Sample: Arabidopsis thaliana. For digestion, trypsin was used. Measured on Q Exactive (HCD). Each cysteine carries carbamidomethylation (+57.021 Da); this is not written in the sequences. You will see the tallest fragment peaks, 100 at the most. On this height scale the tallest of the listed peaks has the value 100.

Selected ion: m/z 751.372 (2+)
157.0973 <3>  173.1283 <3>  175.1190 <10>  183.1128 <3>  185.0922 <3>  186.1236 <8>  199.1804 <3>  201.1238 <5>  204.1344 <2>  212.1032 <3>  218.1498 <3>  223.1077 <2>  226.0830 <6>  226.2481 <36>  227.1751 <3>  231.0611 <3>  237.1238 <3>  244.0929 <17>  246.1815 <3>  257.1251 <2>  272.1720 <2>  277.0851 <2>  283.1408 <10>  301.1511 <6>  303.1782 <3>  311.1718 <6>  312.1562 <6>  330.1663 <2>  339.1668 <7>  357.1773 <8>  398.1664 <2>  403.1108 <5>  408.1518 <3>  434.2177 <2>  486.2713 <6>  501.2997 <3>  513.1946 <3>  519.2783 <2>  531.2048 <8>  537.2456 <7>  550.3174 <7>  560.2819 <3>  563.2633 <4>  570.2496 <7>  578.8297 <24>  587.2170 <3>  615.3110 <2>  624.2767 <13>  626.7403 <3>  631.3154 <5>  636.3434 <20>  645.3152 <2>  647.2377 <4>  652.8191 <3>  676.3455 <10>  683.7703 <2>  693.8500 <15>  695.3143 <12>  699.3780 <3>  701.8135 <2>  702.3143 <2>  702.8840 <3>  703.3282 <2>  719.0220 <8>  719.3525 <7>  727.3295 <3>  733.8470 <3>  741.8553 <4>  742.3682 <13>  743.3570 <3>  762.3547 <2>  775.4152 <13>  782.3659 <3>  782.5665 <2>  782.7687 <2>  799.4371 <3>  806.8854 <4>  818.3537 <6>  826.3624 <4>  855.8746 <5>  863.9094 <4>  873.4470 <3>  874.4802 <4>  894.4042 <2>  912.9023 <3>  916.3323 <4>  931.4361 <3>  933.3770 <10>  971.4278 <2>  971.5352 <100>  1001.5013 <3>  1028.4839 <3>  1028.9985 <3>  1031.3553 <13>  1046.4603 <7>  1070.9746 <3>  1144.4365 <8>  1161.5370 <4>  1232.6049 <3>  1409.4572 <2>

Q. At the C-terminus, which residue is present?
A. Arginine, written R.

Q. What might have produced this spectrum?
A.
#1 DDN(+0.98)GKPVVLECVR, probability 0.99

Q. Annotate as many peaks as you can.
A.
- 971.5352: y_8
- 578.8297: y_10^2+
- 636.3434: y_11^2+
- 693.8500: y_12^2+
- 742.3682: prec-18^2+
- 775.4152: y_6
- 676.3455: y_5
- 175.1190: y_1
- 531.2048: b_5
- 550.3174: y_9^2+
- 486.2713: y_8^2+
- 301.1511: int. N(+0.98)GK
- 403.1108: b_4
- 563.2633: y_4
- 874.4802: y_7
- 513.1946: b_5-18
- 231.0611: b_2
- 727.3295: b_7
- 434.2177: y_3

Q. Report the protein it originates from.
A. Aspartate aminotransferase, mitochondrial (ASP1, P46643), residues 69 to 81 (shared; other genes: 2).

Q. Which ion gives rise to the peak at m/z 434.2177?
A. m/z 434.2177, ion y_3, the last 3 residues (CVR), charge 1+.

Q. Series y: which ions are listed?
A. y1, y3, y4, y5, y6, y7, y8, y9, y10, y11 and y12.